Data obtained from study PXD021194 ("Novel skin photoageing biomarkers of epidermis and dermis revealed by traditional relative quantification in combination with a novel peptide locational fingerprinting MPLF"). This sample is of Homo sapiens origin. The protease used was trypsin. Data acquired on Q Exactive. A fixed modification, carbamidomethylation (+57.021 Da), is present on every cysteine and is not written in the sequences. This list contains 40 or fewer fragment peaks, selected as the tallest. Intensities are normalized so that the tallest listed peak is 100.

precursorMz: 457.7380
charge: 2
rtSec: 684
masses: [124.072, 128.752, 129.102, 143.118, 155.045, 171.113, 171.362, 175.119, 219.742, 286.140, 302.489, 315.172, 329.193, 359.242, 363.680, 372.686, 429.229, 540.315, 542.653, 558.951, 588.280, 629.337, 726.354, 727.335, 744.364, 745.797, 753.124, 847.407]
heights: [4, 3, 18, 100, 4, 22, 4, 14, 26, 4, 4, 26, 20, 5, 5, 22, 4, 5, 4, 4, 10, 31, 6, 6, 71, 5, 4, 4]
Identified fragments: [(143.118, "a2"), (171.113, "b2"), (175.119, "y1"), (286.140, "b3"), (315.172, "y6²⁺"), (329.193, "y3"), (363.680, "y7-H2O²⁺"), (372.686, "y7²⁺"), (429.229, "y8²⁺"), (629.337, "y6"), (726.354, "y7-H2O"), (727.335, "y7-NH3"), (744.364, "y7")]
ID: GLDGDKGPR - confident
Mods: none
Calculated monoisotopic mass: 913.4617 Da
Error: -0.3 ppm
Share of listed intensity explained: 76%
Cleavages seen: 5 of 8
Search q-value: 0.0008
Protein: Collagen alpha-1(VII) chain (COL7A1, Q02388)
Order not fixed by the main ion series: G4-K6, G7-P8